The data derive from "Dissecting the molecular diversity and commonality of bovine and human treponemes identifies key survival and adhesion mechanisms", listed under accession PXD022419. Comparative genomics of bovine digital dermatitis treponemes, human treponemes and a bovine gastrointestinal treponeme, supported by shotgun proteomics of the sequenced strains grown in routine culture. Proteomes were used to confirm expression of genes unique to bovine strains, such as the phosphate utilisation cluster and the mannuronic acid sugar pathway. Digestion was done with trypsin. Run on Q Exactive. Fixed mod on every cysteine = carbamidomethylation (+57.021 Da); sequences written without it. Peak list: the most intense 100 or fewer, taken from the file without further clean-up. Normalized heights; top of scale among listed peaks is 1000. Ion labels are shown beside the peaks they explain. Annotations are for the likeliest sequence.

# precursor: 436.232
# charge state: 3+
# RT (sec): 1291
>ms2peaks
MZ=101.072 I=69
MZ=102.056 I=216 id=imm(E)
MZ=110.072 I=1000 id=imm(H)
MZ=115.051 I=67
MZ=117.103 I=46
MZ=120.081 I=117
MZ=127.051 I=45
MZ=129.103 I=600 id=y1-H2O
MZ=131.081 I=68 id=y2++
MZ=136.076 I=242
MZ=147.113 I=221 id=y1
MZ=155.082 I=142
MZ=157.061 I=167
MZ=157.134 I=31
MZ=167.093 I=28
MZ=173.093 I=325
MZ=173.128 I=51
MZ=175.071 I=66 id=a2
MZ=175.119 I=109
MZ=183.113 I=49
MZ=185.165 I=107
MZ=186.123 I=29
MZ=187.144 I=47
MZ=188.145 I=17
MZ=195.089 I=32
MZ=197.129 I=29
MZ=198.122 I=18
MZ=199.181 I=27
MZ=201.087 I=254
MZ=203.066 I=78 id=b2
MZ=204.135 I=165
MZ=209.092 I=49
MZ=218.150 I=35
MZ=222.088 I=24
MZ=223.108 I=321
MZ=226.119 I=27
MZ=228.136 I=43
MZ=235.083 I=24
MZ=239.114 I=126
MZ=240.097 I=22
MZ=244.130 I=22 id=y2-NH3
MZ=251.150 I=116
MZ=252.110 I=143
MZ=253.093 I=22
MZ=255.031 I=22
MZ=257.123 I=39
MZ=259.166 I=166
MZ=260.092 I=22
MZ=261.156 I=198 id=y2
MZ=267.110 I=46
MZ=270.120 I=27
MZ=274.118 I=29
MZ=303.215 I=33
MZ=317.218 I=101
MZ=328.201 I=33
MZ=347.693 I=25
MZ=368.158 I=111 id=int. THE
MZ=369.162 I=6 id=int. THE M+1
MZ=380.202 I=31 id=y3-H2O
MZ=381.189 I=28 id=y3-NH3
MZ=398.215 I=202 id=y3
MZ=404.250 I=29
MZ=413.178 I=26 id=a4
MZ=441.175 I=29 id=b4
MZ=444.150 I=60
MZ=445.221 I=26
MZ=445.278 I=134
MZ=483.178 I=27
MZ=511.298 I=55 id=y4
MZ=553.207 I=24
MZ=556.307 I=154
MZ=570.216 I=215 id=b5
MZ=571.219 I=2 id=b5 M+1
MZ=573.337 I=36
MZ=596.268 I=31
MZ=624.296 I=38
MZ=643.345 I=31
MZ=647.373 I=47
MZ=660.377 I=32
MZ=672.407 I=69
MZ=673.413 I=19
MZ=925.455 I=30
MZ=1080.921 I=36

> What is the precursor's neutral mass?
Mass (neutral) 1305.674 Da, computed as (m/z − 1.00728) × 3.

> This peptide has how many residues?
11 residues.

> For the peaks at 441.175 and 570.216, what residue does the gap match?
It works out to 129.041, which fits glutamate (E) (residue mass 129.043).

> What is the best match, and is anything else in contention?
{"SDTHEILLHNK": "98%"}

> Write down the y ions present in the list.
y1, y2, y3 and y4.